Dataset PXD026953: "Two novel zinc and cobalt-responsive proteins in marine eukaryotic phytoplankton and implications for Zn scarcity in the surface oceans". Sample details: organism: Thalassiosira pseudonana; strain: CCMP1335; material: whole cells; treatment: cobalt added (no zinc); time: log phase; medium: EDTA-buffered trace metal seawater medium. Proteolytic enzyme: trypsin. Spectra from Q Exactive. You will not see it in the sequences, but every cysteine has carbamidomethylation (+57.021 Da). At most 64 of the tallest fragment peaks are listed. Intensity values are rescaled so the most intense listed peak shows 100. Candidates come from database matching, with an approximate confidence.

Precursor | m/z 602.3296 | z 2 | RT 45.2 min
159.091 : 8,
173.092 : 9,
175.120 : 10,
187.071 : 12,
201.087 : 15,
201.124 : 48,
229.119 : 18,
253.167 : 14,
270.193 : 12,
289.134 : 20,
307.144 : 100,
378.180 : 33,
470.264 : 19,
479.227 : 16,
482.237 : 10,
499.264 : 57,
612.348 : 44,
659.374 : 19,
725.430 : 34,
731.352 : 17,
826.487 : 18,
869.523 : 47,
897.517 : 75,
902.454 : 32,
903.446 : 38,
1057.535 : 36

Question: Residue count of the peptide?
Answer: Residue count: 10.

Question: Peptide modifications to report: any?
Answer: No reportable modification.

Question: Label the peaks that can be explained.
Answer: 307.144 = y2 +CK | 378.180 = y3 +A | 479.227 = y4 +T | 270.193 = b2 +IR | 499.264 = b4 +ND | 612.348 = b5 +L | 725.430 = b6 +L | 826.487 = b7 +T | 897.517 = b8 +A | 1057.535 = b9 +C | 289.134 = y2-H2O | 253.167 = b2-NH3 | 482.237 = b4-NH3 | 869.523 = a8 | 173.092 = internal TA | 201.124 = internal DL-CO | 229.119 = internal DL

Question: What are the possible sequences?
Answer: IRNDLLTACK
Match probability: 0.99

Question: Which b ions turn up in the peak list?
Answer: b2, b4, b5, b6, b7, b8 and b9.